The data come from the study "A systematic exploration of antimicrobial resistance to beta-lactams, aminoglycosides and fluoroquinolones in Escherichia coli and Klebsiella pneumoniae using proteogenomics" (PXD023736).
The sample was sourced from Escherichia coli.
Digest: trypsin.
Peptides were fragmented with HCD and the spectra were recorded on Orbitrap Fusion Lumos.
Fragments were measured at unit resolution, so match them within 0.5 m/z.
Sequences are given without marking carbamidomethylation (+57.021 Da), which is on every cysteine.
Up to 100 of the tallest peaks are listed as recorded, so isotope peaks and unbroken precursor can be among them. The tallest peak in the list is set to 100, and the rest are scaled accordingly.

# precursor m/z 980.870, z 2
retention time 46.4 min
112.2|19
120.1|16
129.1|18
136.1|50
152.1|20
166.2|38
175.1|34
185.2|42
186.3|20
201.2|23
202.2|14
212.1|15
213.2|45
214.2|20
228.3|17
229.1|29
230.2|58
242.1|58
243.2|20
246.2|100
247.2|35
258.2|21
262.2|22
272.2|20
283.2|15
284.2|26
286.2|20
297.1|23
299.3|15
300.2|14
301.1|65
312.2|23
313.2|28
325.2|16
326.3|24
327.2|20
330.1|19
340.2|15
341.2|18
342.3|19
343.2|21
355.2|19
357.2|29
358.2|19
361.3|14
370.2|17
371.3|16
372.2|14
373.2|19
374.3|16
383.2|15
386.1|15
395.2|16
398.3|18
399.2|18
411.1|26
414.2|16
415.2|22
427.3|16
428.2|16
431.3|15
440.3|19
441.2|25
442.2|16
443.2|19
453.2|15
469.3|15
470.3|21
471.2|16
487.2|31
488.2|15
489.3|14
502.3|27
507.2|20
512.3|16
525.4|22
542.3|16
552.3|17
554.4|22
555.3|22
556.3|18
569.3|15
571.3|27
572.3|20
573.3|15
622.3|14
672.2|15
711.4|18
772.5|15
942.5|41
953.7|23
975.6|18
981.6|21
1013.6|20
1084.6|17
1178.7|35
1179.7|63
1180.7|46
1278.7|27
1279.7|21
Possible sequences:
- NDAADLGAAGGMGGMGGMGGM(+15.99)M(+15.99) [0.25]
- NDAADLGAAGGM(+15.99)GGMGGMGGM(+15.99)M [0.15]
- NDAADLGAAGGMGGM(+15.99)GGMGGM(+15.99)M [0.15]
- NDAADLGAAGGMGGMGGM(+15.99)GGM(+15.99)M [0.10]
- other [0.35]
Peak annotations under the best match:
166.2 → y1
212.1 → b2-H2O
213.2 → b2-NH3
230.2 → b2
283.2 → b3-H2O
284.2 → b3-NH3
301.1 → b3
313.2 → y2
355.2 → b4-NH3
370.2 → y3
372.2 → b4
427.3 → y4
469.3 → b5-H2O
470.3 → b5-NH3
487.2 → b5
672.2 → y7
711.4 → b8-NH3